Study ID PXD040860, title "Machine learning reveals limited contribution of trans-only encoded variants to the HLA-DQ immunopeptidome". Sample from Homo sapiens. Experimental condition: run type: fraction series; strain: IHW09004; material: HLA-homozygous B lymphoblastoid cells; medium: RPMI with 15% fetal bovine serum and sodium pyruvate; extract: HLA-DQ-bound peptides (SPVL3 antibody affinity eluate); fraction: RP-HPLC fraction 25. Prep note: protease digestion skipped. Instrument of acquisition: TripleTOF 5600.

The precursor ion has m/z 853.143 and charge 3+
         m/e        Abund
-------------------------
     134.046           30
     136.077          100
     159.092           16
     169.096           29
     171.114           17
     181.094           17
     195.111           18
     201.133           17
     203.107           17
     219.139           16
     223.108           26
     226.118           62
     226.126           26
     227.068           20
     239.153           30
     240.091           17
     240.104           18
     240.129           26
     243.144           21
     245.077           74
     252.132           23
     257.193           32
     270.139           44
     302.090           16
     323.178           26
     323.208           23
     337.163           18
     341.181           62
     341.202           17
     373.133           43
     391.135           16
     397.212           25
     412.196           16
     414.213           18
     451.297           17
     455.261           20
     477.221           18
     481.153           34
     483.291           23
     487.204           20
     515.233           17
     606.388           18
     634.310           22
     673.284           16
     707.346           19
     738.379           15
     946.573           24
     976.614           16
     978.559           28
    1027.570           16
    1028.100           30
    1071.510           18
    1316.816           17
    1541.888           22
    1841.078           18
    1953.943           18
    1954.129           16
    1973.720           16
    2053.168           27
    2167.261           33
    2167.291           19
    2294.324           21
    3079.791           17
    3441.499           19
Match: TPAAPPKAVLKLEPQWINVLQED
Conf.: 90%
Modifications: none; Elemental formula: C118H189N29O34; Monoisotopic mass: 2556.3952 Da; Explained intensity: 40%; Bonds covered: 9 of 22; Measured neutral mass: 2556.407 Da; Order taken from the database: T1-A3, P5-L10, K11-E13, P14-Q15, W16-I17, N18-V19, Q21-E22
What each peak is: 134.046 y1 | 159.092 Imm-W | 171.114 a2 | 181.094 b2-H2O | 240.129 int PAA | 245.077 y2-H2O | 252.132 b3-H2O | 270.139 b3 | 323.178 b4-H2O | 323.208 int PPK | 341.181 b4 | 373.133 y3-H2O | 391.135 y3 | 412.196 int PQW | 414.213 int WIN | 455.261 int NVLQ | 487.204 y4-NH3 | 606.388 int PPKAVL | 946.573 b10 | 1027.570 b19++ | 1316.816 b13 | 1541.888 b15 | 1841.078 b17 | 2167.261 b20